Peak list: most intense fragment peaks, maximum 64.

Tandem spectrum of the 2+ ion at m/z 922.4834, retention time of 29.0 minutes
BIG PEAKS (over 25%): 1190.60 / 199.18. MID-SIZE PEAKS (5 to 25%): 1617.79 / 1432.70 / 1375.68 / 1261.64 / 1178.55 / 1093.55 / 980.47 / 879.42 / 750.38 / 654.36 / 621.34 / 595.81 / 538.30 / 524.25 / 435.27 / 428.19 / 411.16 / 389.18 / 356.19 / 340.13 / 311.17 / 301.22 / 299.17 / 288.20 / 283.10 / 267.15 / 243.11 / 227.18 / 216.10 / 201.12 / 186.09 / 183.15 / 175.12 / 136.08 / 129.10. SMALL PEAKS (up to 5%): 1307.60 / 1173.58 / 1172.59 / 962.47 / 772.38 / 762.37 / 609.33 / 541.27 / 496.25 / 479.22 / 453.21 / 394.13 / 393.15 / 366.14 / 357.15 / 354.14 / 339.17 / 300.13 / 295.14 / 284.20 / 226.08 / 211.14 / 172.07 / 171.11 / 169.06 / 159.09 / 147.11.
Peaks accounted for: y1 175.12, y2 288.20, y3 435.27, y5 621.34, y6 750.38, y7 879.42, y8 980.47, y9 1093.55, y10 1190.60, y10++ 595.81, y11 1261.64, y12 1375.68, y13 1432.70, y15 1617.79, b2 227.18, b3 284.20, b7 654.36, y10-H2O 1172.59, y10-NH3 1173.58, y14-NH3++ 772.38, a2 199.18, int(IG) 171.11, int(GN) 172.07, int(PL-CO) 183.15, int(GQ) 186.09, int(PL) 211.14, int(GQG) 243.11, int(IGQ) 299.17, int(QGN) 300.13, int(IGQG) 356.19, int(GQGN) 357.15
Ranked matches:
- IIGQGNAPLTEEGEFIR	0.99
Mods: none
Explained intensity: 68%
Backbone bonds with an ion: 14 of 16
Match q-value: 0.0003
Observed mass: 1842.952 Da
Order not fixed by the main ion series: G13-E14

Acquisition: Digested with trypsin. How were the spectra acquired? On Q Exactive, using HCD.